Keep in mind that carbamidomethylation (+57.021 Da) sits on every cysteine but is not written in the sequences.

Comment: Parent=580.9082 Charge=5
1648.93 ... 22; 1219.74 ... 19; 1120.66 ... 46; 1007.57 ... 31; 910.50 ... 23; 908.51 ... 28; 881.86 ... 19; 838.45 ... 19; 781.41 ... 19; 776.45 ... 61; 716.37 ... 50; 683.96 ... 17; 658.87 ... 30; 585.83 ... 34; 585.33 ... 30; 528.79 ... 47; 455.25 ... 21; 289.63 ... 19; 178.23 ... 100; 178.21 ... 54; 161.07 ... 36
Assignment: VDMDKLLGGQIGLEDFIFAHVK[GG]GQR - 90%
Mods: a diglycine remnant of ubiquitin on K22 | Molecular formula: C129H206N36O38S | Monoisotopic mass: 2899.5014 Da | Error: +1.1 ppm | Intensity explained: 32% | Bond coverage: 6 of 24 | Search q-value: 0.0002 | Source protein: PDZ domain-containing protein GIPC1 (GIPC1, O14908) | Residues: 107-131
Fragment matches:
mz,ion
455.25,y(7)^2
528.79,y(8)^2
585.33,y(9)^2
585.83,y(9)^2 iso1
658.87,y(10)^2
716.37,y(11)^2
838.45,y(6)

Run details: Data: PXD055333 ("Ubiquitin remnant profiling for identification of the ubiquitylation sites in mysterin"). Sample organism: Homo sapiens. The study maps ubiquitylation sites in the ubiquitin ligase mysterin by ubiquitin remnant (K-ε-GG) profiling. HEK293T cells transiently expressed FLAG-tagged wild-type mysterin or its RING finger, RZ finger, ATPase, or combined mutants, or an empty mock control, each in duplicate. Sample details: strain: HEK293T; material: cells; genotype: mysterin RING finger mutant (H4014N) overexpression; extract: K-ε-GG ubiquitin remnant peptide enrichment. The proteins had been digested by trypsin. How were the spectra acquired? On Orbitrap Fusion Lumos, using HCD.